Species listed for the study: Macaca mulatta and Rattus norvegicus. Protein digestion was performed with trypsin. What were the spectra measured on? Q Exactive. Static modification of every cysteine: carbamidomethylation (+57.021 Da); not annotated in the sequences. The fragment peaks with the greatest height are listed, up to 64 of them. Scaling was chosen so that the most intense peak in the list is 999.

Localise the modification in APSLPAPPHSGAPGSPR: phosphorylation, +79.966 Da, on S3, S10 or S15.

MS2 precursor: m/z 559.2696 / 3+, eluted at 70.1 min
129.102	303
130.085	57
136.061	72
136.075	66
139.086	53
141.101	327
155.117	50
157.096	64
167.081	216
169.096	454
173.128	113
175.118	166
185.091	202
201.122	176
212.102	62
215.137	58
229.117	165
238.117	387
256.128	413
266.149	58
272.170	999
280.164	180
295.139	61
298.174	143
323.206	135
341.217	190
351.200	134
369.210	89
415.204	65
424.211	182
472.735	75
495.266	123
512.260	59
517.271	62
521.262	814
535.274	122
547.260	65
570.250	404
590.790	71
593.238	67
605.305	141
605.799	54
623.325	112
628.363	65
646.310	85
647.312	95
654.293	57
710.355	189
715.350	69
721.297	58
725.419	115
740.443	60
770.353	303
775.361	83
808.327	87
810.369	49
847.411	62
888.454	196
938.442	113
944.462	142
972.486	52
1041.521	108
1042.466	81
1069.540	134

The modified site is S15, giving APSLPAPPHSGAPGS[Phospho]PR. Ion(s) y5+ at 593.238 and y7+ at 721.297: match for S15, no match for S10. b3+ at 256.128, b4+ at 369.210 and y11++ at 570.250 will fit S15 but will not fit S3.

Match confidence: very high, 99%
Fragment assignments: {"y2+": 272.170, "y11-H3PO4++": 521.262, "b2+": 169.096, "b3+": 256.128, "y11++": 570.250, "b3-H2O+": 238.117, "a2+": 141.101, "internal PS-H2O": 167.081, "internal PS": 185.091, "a4+": 341.217, "y8-H3PO4+": 710.355, "y9-H3PO4++": 424.211, "internal PSL-H2O": 280.164, "internal SL": 201.122, "y1+": 175.118, "internal PSL": 298.174, "y10-H3PO4+": 944.462, "y13-H3PO4++": 605.305, "b4-H2O+": 351.200, "y5-H3PO4+": 495.266, "internal SL-CO": 173.128, "y7-H3PO4+": 623.325, "y11-H3PO4+": 1041.521, "b4+": 369.210, "y8+": 808.327, "y10-H3PO4++": 472.735, "y5+": 593.238, "internal PPHSGA": 547.260, "internal PS-CO": 157.096, "y9-H3PO4+": 847.411, "internal PAP": 266.149, "y7+": 721.297, "y13++": 654.293}